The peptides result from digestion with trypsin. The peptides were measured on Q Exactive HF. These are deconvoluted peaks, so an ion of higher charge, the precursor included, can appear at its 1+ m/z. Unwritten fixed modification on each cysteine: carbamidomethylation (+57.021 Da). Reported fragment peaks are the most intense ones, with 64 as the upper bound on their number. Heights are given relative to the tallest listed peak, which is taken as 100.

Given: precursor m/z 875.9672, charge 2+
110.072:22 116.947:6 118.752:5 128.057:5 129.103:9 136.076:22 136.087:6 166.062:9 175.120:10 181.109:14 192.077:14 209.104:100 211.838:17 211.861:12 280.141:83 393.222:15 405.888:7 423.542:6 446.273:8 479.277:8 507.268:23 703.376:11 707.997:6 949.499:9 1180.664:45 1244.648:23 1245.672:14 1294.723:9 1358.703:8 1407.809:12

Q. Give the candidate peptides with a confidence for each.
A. AHALNPVVM[Oxidation]VGAEGLTR (almost certain)

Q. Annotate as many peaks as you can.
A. 110.072 -> imm. H | 175.120 -> y1 | 181.109 -> a2 | 209.104 -> b2 | 280.141 -> b3 | 393.222 -> b4 | 446.273 -> y4 | 507.268 -> b5 | 703.376 -> b7 | 949.499 -> b9 | 1180.664 -> y12-CH4SO | 1244.648 -> y12 | 1358.703 -> y13

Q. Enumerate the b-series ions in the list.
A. b2, b3, b4, b5, b7 and b9.

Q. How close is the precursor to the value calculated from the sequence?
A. From the calculated m/z, 875.9671, an error of +0.1 ppm follows.

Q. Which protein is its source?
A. Predicted RNA-binding protein containing KH domain (H16_A2449, Q0K8Y3), residues 18 to 34.

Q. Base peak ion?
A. For m/z 209.104, the assignment is b2: the first 2 residues (AH), charge 1+.